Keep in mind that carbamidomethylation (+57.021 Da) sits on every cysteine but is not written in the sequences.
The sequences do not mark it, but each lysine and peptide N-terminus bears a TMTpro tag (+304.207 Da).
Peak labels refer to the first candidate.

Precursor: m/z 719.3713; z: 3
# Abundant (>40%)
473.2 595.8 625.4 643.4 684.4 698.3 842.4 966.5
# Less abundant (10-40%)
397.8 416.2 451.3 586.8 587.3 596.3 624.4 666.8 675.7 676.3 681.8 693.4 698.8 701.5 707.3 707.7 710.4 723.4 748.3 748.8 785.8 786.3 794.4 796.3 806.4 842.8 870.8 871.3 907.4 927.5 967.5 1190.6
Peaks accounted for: 416.2 = y3, 473.2 = y4, 586.8 = y11-H2O^2, 595.8 = y11^2, 596.3 = a3, 624.4 = b3, 625.4 = b10^2 or y6-H2O, 643.4 = y6, 666.8 = b11-H2O^2, 675.7 = b11^2, 681.8 = y13^2, 723.4 = b4, 748.3 = b12-H2O^2, 785.8 = b13^2, 794.4 = b5, 806.4 = y7, 842.4 = b14^2, 871.3 = b15^2, 907.4 = y8, 927.5 = b16^2, 966.5 = b7, 967.5 = b7 iso1, 1190.6 = y11
Ranked matches:
1) TMSVAGDPDATYGLGLQR - 99%
PTMs: only the fixed ones | Elemental formula: C86[13C]7H151N23[15N]2O31S | Theoretical neutral mass: 2155.0904 Da | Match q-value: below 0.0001 | Taxon: Streptomyces formicae | Order not shown by the fragments: T1-S3, G6-D7, P8-A10, Q17-R18

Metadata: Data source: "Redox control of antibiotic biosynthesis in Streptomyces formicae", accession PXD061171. The material is from Streptomyces formicae. Sample details: material: whole-cell biomass; medium: SFM agar; time: 5 days growth. Digestion of the proteins employed trypsin. Acquisition: CID on Orbitrap Eclipse. Fragment tolerance: 0.5 m/z.